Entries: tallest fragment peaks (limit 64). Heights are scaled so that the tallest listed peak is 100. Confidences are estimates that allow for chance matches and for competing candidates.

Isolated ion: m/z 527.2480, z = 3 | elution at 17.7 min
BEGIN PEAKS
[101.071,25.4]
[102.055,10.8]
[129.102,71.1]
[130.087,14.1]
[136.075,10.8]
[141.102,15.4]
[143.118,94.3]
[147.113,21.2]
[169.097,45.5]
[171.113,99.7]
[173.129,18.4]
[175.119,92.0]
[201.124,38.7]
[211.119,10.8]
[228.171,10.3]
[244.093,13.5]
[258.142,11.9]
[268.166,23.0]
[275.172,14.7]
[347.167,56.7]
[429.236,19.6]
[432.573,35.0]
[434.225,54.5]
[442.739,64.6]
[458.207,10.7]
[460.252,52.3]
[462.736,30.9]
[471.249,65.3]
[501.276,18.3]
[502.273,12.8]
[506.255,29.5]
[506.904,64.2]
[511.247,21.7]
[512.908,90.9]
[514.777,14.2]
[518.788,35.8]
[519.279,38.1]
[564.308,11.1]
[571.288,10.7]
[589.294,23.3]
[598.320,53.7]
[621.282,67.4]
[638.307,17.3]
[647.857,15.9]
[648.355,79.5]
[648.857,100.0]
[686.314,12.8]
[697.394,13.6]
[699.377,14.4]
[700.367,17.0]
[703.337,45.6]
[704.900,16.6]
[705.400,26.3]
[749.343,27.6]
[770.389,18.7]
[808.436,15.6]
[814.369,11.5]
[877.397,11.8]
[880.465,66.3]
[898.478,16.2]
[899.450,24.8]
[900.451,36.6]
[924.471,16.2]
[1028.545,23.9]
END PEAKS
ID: ARFMDQQNELGDR (confident)
PTMs: none | Molecular formula: C64H102N22O23S | Theoretical neutral mass: 1578.7209 Da | Share of listed intensity explained: 23% | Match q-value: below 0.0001 | Precursor neutral mass: 1578.722 Da | Order not fixed by the main ion series: A1-M4, G11-D12
Peaks accounted for:
BEGIN PEAKS
[101.071,25.4] imm. Q
[102.055,10.8] imm. E
[129.102,71.1] ?
[130.087,14.1] ?
[136.075,10.8] ?
[141.102,15.4] ?
[143.118,94.3] ?
[147.113,21.2] ?
[169.097,45.5] ?
[171.113,99.7] ?
[173.129,18.4] ?
[175.119,92.0] y1
[201.124,38.7] ?
[211.119,10.8] b2-NH3
[228.171,10.3] ?
[244.093,13.5] ?
[258.142,11.9] ?
[268.166,23.0] ?
[275.172,14.7] ?
[347.167,56.7] y3
[429.236,19.6] ?
[432.573,35.0] ?
[434.225,54.5] ?
[442.739,64.6] ?
[458.207,10.7] ?
[460.252,52.3] y4
[462.736,30.9] ?
[471.249,65.3] ?
[501.276,18.3] ?
[502.273,12.8] ?
[506.255,29.5] b4
[506.904,64.2] ?
[511.247,21.7] ?
[512.908,90.9] ?
[514.777,14.2] ?
[518.788,35.8] ?
[519.279,38.1] ?
[564.308,11.1] ?
[571.288,10.7] y5-H2O
[589.294,23.3] y5
[598.320,53.7] ?
[621.282,67.4] b5
[638.307,17.3] ?
[647.857,15.9] ?
[648.355,79.5] ?
[648.857,100.0] ?
[686.314,12.8] y6-NH3
[697.394,13.6] ?
[699.377,14.4] ?
[700.367,17.0] ?
[703.337,45.6] y6
[704.900,16.6] ?
[705.400,26.3] ?
[749.343,27.6] b6
[770.389,18.7] ?
[808.436,15.6] ?
[814.369,11.5] y7-NH3
[877.397,11.8] b7
[880.465,66.3] ?
[898.478,16.2] ?
[899.450,24.8] ?
[900.451,36.6] ?
[924.471,16.2] ?
[1028.545,23.9] ?
END PEAKS

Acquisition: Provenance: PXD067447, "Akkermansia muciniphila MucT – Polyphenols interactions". Sample source (organism): Akkermansia muciniphila ATCC BAA-835. Sample details: strain: MucT (ATCC BAA-835); material: cells; medium: basal medium; treatment: vehicle control; time: 21 h. The peptides come from proteins digested with trypsin. MS2 spectra: HCD, acquired on Orbitrap Exploris 480.